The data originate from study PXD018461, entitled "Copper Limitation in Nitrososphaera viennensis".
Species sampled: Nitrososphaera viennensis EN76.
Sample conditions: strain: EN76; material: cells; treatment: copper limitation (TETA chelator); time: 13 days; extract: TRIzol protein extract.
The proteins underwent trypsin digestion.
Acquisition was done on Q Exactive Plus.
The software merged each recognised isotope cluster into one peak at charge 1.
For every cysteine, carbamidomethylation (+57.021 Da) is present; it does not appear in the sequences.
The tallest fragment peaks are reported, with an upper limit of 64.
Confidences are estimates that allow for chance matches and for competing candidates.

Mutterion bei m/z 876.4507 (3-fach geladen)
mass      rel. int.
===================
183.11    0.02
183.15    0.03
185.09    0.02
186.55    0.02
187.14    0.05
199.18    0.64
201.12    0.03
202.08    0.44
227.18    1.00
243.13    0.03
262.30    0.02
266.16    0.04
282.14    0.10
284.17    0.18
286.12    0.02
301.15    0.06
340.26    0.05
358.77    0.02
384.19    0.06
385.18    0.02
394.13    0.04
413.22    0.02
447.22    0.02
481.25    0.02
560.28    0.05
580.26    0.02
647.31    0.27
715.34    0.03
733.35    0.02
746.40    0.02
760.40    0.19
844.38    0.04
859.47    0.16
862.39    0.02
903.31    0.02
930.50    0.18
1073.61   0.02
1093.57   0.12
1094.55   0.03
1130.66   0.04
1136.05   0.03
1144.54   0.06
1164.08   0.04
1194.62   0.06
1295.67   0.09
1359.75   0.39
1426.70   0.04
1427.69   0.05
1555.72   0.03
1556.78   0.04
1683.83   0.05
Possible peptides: {"ILIPTTFGTGAEMTTYAVISFEHK": "99%"}
Mods: none
Chemical formula: C121H187N27O36S
Calculated mass: 2626.3353 Da
Matched intensity: 64%
Bond coverage: 13 of 23
From protein: Putative iron-containing alcohol dehydrogenase (NVIE_027580, A0A060HPH1)
Taxon: Nitrososphaera viennensis
Observed mass: 2626.330 Da
Order not shown by the fragments: P4-E12, H23-K24
Interpreted peaks:
183.11 → int. IS-H2O
199.18 → a2
201.12 → int. IS
227.18 → b2
266.16 → y2-H2O
284.17 → y2
340.26 → b3
413.22 → y3
447.22 → int. PTTF
560.28 → y4
647.31 → y5
760.40 → y6
859.47 → y7
930.50 → y8
1093.57 → y9
1144.54 → y21²⁺
1194.62 → y10
1295.67 → y11
1426.70 → y12